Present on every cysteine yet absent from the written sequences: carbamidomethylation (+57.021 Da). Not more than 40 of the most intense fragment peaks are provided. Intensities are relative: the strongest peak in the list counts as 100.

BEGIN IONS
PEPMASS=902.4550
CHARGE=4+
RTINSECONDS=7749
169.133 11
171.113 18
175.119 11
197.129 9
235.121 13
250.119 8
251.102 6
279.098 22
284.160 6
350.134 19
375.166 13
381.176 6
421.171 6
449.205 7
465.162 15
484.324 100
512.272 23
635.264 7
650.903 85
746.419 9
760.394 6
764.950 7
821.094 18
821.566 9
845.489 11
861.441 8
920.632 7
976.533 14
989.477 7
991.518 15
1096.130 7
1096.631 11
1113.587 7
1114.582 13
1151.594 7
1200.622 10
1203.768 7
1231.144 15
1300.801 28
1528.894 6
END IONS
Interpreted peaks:
ion	m/z
b2	171.113
y1	175.119
int(PVS)	284.160
int(AYD)	350.134
int(AYDA)	421.171
b4	449.205
int(YDAD)	465.162
y4	484.324
int(PVSLD)	512.272
b6	635.264
y6	746.419
y22(3+)	821.094
y7	845.489
y8	976.533
y27(3+)	991.518
y9	1113.587
y10	1200.622
y22(2+)	1231.144
Matches:
1. VAYDADPVSLDPHEQLSGGTLQLSHMVFDPLVR	0.90
Elemental formula: C160H248N42O51S; Monoisotopic mass: 3605.7824 Da; Error: +2.3 ppm; Cleavages seen: 11 of 32; From protein: Oligopeptide/dipeptide ABC transporter, periplasmic substrate-binding protein (SPO3774, Q5LLZ1); Protein's organism: Ruegeria pomeroyi; Observed mass: 3605.791 Da

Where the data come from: Organisms in this study: Alteromonas macleodii and Ruegeria pomeroyi DSS-3. Conditions of this sample: strain: DSS-3; material: cells; medium: acetate. Peptides were produced with trypsin as the protease. The experiment used Orbitrap Fusion as its mass spectrometer.